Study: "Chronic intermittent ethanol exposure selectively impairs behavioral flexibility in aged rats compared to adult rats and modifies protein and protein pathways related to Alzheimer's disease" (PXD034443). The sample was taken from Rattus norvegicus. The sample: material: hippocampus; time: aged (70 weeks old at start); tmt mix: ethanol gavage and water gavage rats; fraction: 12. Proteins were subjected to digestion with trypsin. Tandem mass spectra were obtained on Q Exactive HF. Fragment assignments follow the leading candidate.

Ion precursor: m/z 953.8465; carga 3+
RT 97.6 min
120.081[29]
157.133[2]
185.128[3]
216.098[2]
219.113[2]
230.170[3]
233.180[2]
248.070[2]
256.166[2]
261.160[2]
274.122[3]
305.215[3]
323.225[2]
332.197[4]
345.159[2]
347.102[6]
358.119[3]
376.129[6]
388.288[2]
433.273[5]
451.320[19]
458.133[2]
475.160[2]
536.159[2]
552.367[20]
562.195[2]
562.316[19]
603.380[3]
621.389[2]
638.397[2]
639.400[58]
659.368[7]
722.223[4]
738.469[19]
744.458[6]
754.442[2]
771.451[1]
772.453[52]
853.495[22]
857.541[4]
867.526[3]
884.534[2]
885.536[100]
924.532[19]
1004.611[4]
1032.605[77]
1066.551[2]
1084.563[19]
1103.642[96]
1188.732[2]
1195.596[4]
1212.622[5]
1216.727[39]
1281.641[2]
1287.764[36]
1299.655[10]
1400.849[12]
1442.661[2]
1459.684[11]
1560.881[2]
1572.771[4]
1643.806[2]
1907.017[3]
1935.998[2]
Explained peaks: 451.32 y1, 552.37 y2, 639.40 y3, 738.47 y4, 853.50 y5, 924.53 y6, 1084.56 y7, 1212.62 y8, 1299.66 y9, 1459.68 y10, 1572.77 y11, 1643.81 y12, 433.27 b1, 562.32 b2, 659.37 b3, 772.45 b4, 885.54 b5, 1032.61 b6, 1103.64 b7, 1216.73 b8, 1287.76 b9, 1400.85 b10, 1560.88 b11, 1936.00 b14, 621.39 y3-H2O, 1066.55 y7-H2O, 1195.60 y8-NH3, 1281.64 y9-H2O, 1442.66 y10-NH3, 754.44 b4-H2O, 867.53 b5-H2O, 744.46 a4, 857.54 a5, 1004.61 a6, 1188.73 a8, 157.13 int. AL-CO, 185.13 int. AL, 216.10 int. SQ, 219.11 int. FA, 248.07 int. C[Carbamidomethyl]S, 256.17 int. ALA, 261.16 int. LF, 274.12 int. IC[Carbamidomethyl], 332.20 int. LFA, 345.16 int. AIC[Carbamidomethyl], 347.10 int. C[Carbamidomethyl]AD, 358.12 int. C[Carbamidomethyl]SQ-H2O, 376.13 int. C[Carbamidomethyl]SQ, 475.16 int. QC[Carbamidomethyl]AD, 536.16 int. C[Carbamidomethyl]SQC[Carbamidomethyl], 120.08 imm F, 305.22 tag ion
Suggested sequence: [TMTpro]-QEPLLFALAIC[Carbamidomethyl]SQC[Carbamidomethyl]ADVSTK[TMTpro] - secure, 99%
Modifications: a TMTpro tag on the N-terminus, carbamidomethylation on C11, carbamidomethylation on C14 and a TMTpro tag on K20 | Cleavages seen: 19 of 19 | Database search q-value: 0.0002 | Species: Rattus norvegicus | Precursor neutral mass: 2858.518 Da | Residues the ladder does not order: none